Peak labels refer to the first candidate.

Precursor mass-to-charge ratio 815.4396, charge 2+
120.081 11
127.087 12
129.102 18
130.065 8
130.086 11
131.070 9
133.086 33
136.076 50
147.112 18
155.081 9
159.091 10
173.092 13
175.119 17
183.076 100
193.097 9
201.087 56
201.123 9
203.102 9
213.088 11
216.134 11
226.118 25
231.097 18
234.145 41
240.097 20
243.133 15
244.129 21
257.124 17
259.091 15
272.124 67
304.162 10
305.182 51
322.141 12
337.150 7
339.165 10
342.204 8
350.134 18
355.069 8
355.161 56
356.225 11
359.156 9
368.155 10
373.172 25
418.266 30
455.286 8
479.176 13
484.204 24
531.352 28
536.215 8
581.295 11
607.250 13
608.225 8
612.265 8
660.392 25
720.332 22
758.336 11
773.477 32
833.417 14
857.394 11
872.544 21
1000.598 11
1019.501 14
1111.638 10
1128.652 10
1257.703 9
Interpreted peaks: y1 +K = 147.11; y2 +S = 234.15; y3 +A = 305.18; y4 +L = 418.27; y5 +L = 531.35; y6 +E = 660.39; y7 +L = 773.48; y8 +V = 872.54; y9 +Q = 1000.60; y10 +Q = 1128.65; y11 +E = 1257.70; b2 +(ac)-SA = 201.09; b3 +A = 272.12; b4 +T = 373.17; b7 +EQQ = 758.34; b8 +V = 857.39; y1-H2O = 129.10; y1-NH3 = 130.09; y2-H2O = 216.13; y10-NH3 = 1111.64; b2-H2O = 183.08; b4-H2O = 355.16; b5-H2O = 484.20; b6-H2O = 612.27; a2 = 173.09; a3 = 244.13; int(TE-CO) = 203.10; int(TE-H2O) = 213.09; int(TE) = 231.10; int(LE) = 243.13; int(QQ) = 257.12; int(VLE) = 342.20; int(TEQ) = 359.16; int(VLEL) = 455.29
Matches:
1. (ac)-SAATEQQVLELLASK (confident)
Calculated monoisotopic mass: 1628.8621 Da | Intensity explained: 66% | Backbone bonds with an ion: 13 of 14

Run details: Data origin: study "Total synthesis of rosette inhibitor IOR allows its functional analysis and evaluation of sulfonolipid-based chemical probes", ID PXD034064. Peptides were generated by digestion with trypsin.